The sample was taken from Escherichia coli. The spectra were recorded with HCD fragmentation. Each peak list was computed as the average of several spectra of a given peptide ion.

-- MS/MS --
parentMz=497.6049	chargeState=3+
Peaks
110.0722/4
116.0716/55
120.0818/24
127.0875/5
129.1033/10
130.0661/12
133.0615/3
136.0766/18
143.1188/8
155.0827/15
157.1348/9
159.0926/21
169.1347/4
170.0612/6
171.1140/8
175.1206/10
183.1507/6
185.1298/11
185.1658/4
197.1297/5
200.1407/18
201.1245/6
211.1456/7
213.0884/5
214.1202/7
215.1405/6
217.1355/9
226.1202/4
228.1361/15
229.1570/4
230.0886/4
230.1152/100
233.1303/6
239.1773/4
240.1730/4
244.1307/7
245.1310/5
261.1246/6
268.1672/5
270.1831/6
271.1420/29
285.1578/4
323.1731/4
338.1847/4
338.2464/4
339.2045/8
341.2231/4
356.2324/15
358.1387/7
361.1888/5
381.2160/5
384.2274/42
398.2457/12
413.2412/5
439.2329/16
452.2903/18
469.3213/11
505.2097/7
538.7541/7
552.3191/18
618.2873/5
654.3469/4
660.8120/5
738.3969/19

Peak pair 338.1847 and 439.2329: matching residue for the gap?
The step is 101.0482; threonine (T) has residue mass 101.0477 and matches it.

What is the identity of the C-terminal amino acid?
R, that is, arginine.

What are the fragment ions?
136.0766 Imm-Y | 157.1348 a2 | 159.0926 Imm-W | 175.1206 y1 | 185.1298 b2 | 338.1847 y2 | 361.1888 y5-NH3++ | 413.2412 b4 | 439.2329 y3 | 552.3191 y4 | 654.3469 b7 | 738.3969 y5

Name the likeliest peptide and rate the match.
LALDPGSVWITYR
Reliability: 99%

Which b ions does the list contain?
b2, b4 and b7.

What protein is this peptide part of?
Cellulose synthase operon protein C (bcsC, P37650), residues 488 to 500.